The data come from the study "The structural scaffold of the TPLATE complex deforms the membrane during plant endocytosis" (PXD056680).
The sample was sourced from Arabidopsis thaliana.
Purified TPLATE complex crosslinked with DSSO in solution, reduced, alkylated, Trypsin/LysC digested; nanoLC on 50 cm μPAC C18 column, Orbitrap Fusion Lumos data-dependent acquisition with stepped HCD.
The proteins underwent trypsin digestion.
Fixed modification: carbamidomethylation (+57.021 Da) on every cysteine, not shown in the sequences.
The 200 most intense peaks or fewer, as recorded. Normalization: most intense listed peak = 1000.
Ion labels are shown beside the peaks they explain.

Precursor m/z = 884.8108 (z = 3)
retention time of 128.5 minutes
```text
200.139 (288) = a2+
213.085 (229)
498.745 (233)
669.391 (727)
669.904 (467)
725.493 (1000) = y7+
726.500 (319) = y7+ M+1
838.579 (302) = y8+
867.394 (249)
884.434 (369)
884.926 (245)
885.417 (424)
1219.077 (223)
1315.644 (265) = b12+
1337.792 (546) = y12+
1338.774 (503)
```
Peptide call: QVLIDESTQATEPECLIPLVLGVK
Estimated confidence: 0.60
Precursor neutral mass: 2651.411 Da